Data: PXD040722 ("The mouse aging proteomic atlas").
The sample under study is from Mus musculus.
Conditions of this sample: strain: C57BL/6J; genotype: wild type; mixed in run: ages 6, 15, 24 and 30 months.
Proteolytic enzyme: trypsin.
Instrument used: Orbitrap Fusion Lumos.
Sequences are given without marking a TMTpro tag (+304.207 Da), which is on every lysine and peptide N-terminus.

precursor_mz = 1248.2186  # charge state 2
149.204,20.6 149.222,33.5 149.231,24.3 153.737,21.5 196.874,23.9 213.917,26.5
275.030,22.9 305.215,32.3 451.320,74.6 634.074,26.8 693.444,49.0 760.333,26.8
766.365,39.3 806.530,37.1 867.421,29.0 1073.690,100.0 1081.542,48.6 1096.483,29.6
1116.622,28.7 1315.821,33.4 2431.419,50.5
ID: ENM(ox)ATLTVLEPAVIIEK (0.99)
Mods: oxidation on M3 | Matched intensity: 61% | From protein: Titin (Ttn, A2ASS6) | Location: 6581-6597 | Taxon: Mus musculus
Fragment assignments: 451.320 y(1)+; 693.444 y(3)+; 806.530 y(4)+; 1073.690 y(7)+; 1315.821 y(9)+; 766.365 b(4)+; 867.421 b(5)+; 1081.542 b(7)+; 1116.622 b(8)-CH4SO+; 305.215 cleaved tag